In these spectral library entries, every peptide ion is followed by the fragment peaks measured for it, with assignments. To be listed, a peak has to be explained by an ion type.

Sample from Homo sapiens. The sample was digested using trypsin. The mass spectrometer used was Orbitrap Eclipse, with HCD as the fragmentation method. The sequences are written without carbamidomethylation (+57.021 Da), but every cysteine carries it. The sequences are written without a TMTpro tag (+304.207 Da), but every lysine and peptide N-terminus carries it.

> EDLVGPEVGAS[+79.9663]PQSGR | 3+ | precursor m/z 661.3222
1123.543 <0.12> "y12-H3PO4"
1066.522 <0.10> "y11-H3PO4"
1044.549 <0.13> "b7"
969.471 <0.14> "y10-H3PO4"
938.405 <0.06> "y9"
840.429 <0.39> "y9-H3PO4"
839.338 <0.17> "y8"
818.456 <0.51> "b5"
761.434 <0.64> "b4"
741.362 <0.96> "y8-H3PO4"
733.440 <0.12> "a4"
684.340 <0.23> "y7-H3PO4"
634.372 <0.13> "a3"
613.303 <0.16> "y6-H3PO4"
549.283 <1.00> "b2"
544.282 <0.63> "y5"
434.256 <0.09> "b1"
319.172 <0.11> "y3"
307.155 <0.12> "y6-H3PO4++"
284.123 <0.32> "int GPE"
232.140 <0.06> "y2"
227.102 <0.28> "int PE"
226.118 <0.06> "int PQ"
199.107 <0.17> "int PE-CO"
175.118 <0.06> "y1"
155.081 <0.21> "int GP"
Chance of being right: 99%

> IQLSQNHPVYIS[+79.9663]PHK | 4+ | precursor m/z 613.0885
988.572 <0.44> "b6"
874.530 <0.16> "b5"
746.472 <0.17> "b4"
742.911 <0.18> "b10++"
685.430 <0.19> "y3"
661.380 <0.17> "b9++"
659.440 <0.35> "b3"
588.592 <0.19> "precursor-H3PO4++++"
588.378 <0.35> "y2"
563.319 <0.27> "b7++"
546.356 <0.58> "b2"
515.803 <0.30> "y6-H3PO4++"
451.319 <1.00> "y1"
434.271 <0.19> "y5-H3PO4++"
418.298 <0.44> "b1"
377.729 <0.25> "y4-H3PO4++"
360.191 <0.14> "int PVY"
343.219 <0.27> "y3++"
305.214 <0.33> "tag ion"
294.692 <0.34> "y2++"
235.118 <0.14> "int HP"
197.128 <0.20> "int PV"
169.133 <0.16> "int PV-CO"
110.071 <0.54> "immonium H"
Chance of being right: 99%

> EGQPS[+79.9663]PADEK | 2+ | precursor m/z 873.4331
1214.628 <0.09> "y9-H3PO4"
1127.528 <0.04> "y7"
1068.524 <0.12> "b8-H3PO4"
1029.551 <0.46> "y7-H3PO4"
932.498 <0.06> "y6-H3PO4"
863.477 <0.54> "y5"
845.466 <0.04> "y5-H2O"
824.444 <0.68> "precursor-H3PO4++"
785.410 <0.39> "b5-H3PO4"
766.425 <0.05> "y4"
695.388 <0.16> "y3"
619.336 <1.00> "b3"
601.325 <0.06> "b3-H2O"
591.341 <0.37> "a3"
580.362 <0.38> "y2"
562.352 <0.08> "y2-H2O"
491.278 <0.23> "b2"
451.319 <0.24> "y1"
434.256 <0.29> "b1"
406.262 <0.08> "a1"
305.214 <0.18> "tag ion"
Chance of being right: 99%

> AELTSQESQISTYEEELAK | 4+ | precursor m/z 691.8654
1278.647 <0.08> "b9"
1063.555 <0.10> "b7"
934.514 <0.13> "b6"
893.524 <0.06> "y5"
806.456 <0.16> "b5"
788.446 <0.12> "b5-H2O"
764.482 <0.07> "y4"
719.425 <0.42> "b4"
701.414 <0.12> "b4-H2O"
635.440 <0.22> "y3"
618.377 <0.48> "b3"
590.383 <0.05> "a3"
522.357 <1.00> "y2"
505.293 <0.42> "b2"
451.320 <0.82> "y1"
422.155 <0.05> "int YEE"
376.251 <0.11> "b1"
345.140 <0.11> "int SQE"
327.129 <0.08> "int SQE-H2O"
305.214 <0.08> "tag ion"
293.113 <0.12> "int YE"
265.118 <0.06> "int TY"
259.092 <0.13> "int EE"
258.108 <0.08> "int QE"
241.081 <0.16> "int EE-H2O"
237.123 <0.06> "int TY-CO"
216.097 <0.21> "int SQ"
136.075 <0.19> "immonium Y"
Chance of being right: 99%